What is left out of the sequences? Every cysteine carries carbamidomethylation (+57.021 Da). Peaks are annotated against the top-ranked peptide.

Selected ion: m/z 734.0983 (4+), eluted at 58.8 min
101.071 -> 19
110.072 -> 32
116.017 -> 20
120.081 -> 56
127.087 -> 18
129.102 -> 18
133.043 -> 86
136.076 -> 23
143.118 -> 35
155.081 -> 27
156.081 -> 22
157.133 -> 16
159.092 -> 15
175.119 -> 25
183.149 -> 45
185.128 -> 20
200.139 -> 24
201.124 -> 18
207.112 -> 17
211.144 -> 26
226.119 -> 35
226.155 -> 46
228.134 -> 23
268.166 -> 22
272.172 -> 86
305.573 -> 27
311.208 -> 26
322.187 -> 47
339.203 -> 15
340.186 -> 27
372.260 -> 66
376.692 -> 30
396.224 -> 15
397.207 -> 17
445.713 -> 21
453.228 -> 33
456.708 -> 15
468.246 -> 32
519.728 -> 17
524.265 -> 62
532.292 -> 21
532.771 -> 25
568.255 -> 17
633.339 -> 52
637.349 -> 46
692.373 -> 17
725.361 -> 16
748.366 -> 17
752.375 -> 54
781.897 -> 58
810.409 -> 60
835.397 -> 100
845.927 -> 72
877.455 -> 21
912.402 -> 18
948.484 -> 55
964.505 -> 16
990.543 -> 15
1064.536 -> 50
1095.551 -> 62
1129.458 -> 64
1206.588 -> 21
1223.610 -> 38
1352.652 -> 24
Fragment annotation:
  101.071 imm Q
  110.072 imm H
  120.081 imm F
  127.087 int(GP-CO)
  129.102 y1-H2O
  133.043 imm C(cam)
  155.081 int(GP)
  157.133 a2
  183.149 int(PL-CO)
  185.128 b2
  201.124 int(IS)
  211.144 int(PL)
  226.119 int(AGP)
  226.155 int(PK)
  268.166 int(GPL)
  322.187 b3
  339.203 int(IAGP)
  340.186 int(PLE)
  372.260 y3
  376.692 b7(2+)
  397.207 int(GPLE)
  453.228 b4
  456.708 b8(2+)
  468.246 int(PLEQ)
  524.265 b5
  532.292 y4
  633.339 y5
  637.349 b6
  748.366 y6
  752.375 b7
  781.897 y13(2+)
  810.409 y14(2+)
  835.397 y7
  845.927 y15(2+)
  912.402 b8
  948.484 y8
  1095.551 y9
  1129.458 b10
  1206.588 y10-NH3
  1223.610 y10
  1352.652 y11
Interpretation: AIHMALDCCGIAGPLEQFISDTCPKK picked at isotope +1
Posterior probability: 85%
Close rivals: none
Modifications: only the fixed ones | Calculated mass: 2931.3751 Da | Explained intensity: 74% | Bond coverage: 20 of 25 | Protein: CD9 antigen (Cd9, P40240) | Protein's organism: Mus musculus | Precursor neutral mass: 2932.364 Da (M+1 peak) | Order taken from the database: A1-I2, C9-G10, P14-L15, P24-K26

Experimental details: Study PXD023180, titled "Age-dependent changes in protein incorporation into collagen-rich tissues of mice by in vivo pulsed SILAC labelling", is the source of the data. This one is from Mus musculus. Recorded for this sample: treatment: pulsed SILAC heavy lysine diet. Cleavage enzyme: trypsin. Fragmentation | HCD.